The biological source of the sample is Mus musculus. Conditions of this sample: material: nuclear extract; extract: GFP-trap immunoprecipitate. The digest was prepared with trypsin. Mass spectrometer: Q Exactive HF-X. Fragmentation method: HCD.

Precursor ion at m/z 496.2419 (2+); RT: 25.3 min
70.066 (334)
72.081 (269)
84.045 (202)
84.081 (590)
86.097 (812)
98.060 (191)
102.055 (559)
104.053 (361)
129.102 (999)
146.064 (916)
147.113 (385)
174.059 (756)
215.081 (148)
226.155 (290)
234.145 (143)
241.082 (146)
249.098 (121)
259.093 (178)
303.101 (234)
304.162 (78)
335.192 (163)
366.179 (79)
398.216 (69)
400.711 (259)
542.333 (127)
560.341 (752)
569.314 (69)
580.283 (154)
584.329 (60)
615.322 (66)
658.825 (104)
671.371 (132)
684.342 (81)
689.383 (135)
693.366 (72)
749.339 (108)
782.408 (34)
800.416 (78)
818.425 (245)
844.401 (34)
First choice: [+42.0106]-MEEPKTSK
ID confidence: very high, 99%
Alternatives: -
Modifications: acetylation on the N-terminus | Monoisotopic mass: 990.4692 Da | Mass error: +0.0 ppm | Explained intensity: 76% | Bonds covered: 6 of 7 | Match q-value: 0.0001 | Protein: Terminal uridylyltransferase 4 (Tut4, B2RX14) | Position in protein: 1-8 | Species: Mus musculus | Precursor neutral mass: 990.469 Da
Peak identities: 147.113: y1 | 234.145: y2 | 335.192: y3 | 560.341: y5 | 689.383: y6 | 818.425: y7 | 174.059: b1 | 303.101: b2 | 129.102: y1-H2O | 542.333: y5-H2O | 671.371: y6-H2O | 800.416: y7-H2O | 400.711: y7-H2O^2 | 146.064: a1 | 226.155: PK internal | 241.082: EE-H2O internal | 259.093: EE internal | 70.066: imm(P) | 84.045: imm(E-H2O) | 84.081: imm(K-NH3) | 102.055: imm(E) | 104.053: imm(M)